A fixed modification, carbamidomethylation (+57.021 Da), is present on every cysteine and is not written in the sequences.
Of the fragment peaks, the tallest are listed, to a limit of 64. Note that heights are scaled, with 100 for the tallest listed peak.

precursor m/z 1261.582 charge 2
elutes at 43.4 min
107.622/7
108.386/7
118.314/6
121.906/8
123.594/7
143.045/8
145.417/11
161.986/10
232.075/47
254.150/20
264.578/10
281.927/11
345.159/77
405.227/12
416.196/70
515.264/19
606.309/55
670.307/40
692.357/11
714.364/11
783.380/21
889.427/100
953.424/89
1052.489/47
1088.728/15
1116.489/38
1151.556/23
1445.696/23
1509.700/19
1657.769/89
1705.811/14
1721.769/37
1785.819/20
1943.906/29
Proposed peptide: ACIAVGTQPDFFVYPGEPHNM[Oxidation]R
Confidence in the match: 90%
Modified residues: oxidation on M21
Intensity explained: 83%
Backbone bonds with an ion: 9 of 21
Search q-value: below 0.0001
Observed mass: 2521.149 Da
Fragment ions: 232.075 = b2, 345.159 = b3, 416.196 = b4, 515.264 = b5, 606.309 = y5-CH4SO, 670.307 = y5, 783.380 = b8-H2O, 889.427 = y8-CH4SO, 953.424 = y8, 1052.489 = y9-CH4SO, 1116.489 = y9, 1151.556 = y10-CH4SO, 1445.696 = y12-CH4SO, 1509.700 = y12, 1657.769 = y14-CH4SO, 1705.811 = b16-H2O, 1721.769 = y14, 1943.906 = y17-CH4SO

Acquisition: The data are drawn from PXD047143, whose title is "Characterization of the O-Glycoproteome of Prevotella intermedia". Derived from Prevotella intermedia ATCC 25611 = DSM 20706. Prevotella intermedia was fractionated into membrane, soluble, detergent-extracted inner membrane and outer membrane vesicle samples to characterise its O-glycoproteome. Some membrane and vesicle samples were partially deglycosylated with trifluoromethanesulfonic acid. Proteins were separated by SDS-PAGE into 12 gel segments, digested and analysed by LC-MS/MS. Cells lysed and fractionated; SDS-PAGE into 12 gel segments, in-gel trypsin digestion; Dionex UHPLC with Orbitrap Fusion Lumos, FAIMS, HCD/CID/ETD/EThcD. Sample conditions: strain: ATCC 25611. Enzymatic digestion was performed using trypsin. The instrument in this experiment was Orbitrap Fusion Lumos.